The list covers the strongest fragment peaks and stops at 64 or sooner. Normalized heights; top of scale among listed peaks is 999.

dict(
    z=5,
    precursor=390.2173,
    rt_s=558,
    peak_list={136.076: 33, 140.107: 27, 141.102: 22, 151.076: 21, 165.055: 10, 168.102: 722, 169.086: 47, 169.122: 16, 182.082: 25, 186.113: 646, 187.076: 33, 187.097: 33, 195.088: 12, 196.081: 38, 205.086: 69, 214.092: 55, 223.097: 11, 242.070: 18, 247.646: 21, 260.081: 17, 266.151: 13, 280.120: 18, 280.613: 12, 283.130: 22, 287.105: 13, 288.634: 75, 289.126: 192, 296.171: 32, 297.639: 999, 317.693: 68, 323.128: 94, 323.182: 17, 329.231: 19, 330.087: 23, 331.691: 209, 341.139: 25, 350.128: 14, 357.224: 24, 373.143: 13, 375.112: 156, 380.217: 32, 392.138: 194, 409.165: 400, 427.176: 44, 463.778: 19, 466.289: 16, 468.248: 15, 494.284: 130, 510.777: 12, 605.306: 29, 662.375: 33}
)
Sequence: RTVHPAPPASTKVHGKTY - 90%
Elemental formula: C87H139N27O24
Precursor error: +0.8 ppm
Bonds covered: 10 of 17
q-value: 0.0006
Species: Nitrospira moscoviensis
Measured neutral mass: 1946.050 Da
Peak labels: {"Y immonium": 136.076, "y1": 182.082, "b4^2": 247.646, "y2": 283.130, "b5^2": 296.171, "a3": 329.231, "b6^2": 331.691, "b3": 357.224, "b7^2": 380.217, "a4": 466.289, "y4": 468.248, "b4": 494.284, "y9^2": 510.777, "y5": 605.306, "b6": 662.375}

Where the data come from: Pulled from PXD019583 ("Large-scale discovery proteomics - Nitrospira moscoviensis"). The biological source of the sample is Nitrospira moscoviensis. Experimental condition: strain: M-1; genome: NZ_CP011801.1; material: cells; medium: NOB mineral salts medium with nitrite; setting: membrane bioreactor, steady state; extract: membrane protein fraction (DDM solubilised). Proteolytic enzyme: chymotrypsin. The mass spectrometer was Q Exactive.